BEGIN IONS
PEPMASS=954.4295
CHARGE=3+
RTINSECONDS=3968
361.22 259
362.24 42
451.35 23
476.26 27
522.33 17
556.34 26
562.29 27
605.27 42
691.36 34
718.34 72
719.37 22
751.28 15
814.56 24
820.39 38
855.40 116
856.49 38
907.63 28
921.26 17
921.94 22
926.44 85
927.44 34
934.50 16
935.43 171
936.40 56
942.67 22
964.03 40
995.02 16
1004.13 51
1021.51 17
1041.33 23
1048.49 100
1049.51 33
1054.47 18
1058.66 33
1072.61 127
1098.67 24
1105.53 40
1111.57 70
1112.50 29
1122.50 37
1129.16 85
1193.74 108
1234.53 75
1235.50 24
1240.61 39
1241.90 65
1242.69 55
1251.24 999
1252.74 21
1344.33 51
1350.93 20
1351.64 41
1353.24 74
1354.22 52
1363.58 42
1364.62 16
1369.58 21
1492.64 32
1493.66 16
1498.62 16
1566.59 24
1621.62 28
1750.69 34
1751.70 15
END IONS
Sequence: (tmtpro)-GAEEEDLGEEEEEGQAHLEDWR
Match probability: 99%
Mods: a TMTpro tag on the N-terminus
Molecular formula: C113[13C]7H178N30[15N]2O49
Calculated mass: 2860.2596 Da
Explained intensity: 83%
Bonds covered: 19 of 21
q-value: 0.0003
From protein: Capping protein-inhibiting regulator of actin dynamics (CRACD, Q6ZU35)
Protein positions: 395-416
Protein's organism: Homo sapiens
Neutral mass: 2860.267 Da
Assigned peaks:
- 361.22: y2
- 362.24: b1
- 476.26: y3
- 556.34: y9^2
- 562.29: b3
- 605.27: y4
- 691.36: b4
- 718.34: y5
- 719.37: y5 isotope
- 814.56: y13^2
- 820.39: b5
- 855.40: y6
- 856.49: y6 isotope
- 926.44: y7
- 927.44: y7 isotope
- 935.43: b6
- 936.40: b6 isotope
- 964.03: y16^2
- 1004.13: b16^2
- 1048.49: b7
- 1049.51: b7 isotope
- 1054.47: y8
- 1072.61: b17^2
- 1105.53: b8
- 1111.57: y9
- 1112.50: y9 isotope
- 1129.16: b18^2
- 1193.74: b19^2
- 1234.53: b9
- 1235.50: b9 isotope
- 1240.61: y10
- 1251.24: b20^2
- 1351.64: y11-H2O
- 1363.58: b10
- 1364.62: b10 isotope
- 1369.58: y11
- 1492.64: b11
- 1493.66: b11 isotope
- 1498.62: y12
- 1621.62: b12
- 1750.69: b13
- 1751.70: b13 isotope

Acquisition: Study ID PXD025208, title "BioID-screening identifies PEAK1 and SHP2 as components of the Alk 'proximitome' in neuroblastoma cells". Organism: Homo sapiens. Cleaved with trypsin. Acquisition details: instrument Orbitrap Fusion Lumos, fragmentation CID. Fragment masses are of low resolution, good to about 0.5 m/z.